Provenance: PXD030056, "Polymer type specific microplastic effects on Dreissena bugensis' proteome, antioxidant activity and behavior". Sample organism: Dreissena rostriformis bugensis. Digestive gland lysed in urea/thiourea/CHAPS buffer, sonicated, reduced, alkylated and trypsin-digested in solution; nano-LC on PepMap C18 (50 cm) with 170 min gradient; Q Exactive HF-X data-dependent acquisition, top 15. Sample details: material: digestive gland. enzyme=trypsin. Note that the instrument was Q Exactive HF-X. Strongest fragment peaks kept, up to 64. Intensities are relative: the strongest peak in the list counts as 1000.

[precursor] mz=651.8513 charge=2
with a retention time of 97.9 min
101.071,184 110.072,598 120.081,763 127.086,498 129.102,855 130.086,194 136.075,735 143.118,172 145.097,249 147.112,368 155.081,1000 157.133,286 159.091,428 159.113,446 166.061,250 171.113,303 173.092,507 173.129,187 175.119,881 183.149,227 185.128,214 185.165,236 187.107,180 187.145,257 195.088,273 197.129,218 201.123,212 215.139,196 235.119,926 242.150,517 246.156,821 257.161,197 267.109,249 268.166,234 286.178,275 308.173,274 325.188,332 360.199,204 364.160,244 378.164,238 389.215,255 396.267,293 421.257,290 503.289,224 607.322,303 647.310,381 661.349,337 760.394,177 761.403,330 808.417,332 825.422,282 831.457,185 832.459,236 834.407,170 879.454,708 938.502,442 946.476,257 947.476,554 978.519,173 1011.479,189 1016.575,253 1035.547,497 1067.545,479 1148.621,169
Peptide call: GPLGVAFSANELK - 90%
Precursor error: -7.6 ppm | Intensity explained: 29% | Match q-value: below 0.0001 | Source protein: Centromere/kinetochore protein zw10 (DPMN_009191, A0A9D4N0T0) | Position in protein: 731-743 | Residues the ladder does not order: G1-P2, S8-A9, N10-L12
Fragment ions: imm. F 120.081, a2 127.086, y1-H2O 129.102, y1-NH3 130.086, y1 147.112, b2 155.081, b3 268.166, b4 325.188, y4 503.289, y6 661.349, y7 808.417, y8 879.454, y9 978.519, y10 1035.547, y11 1148.621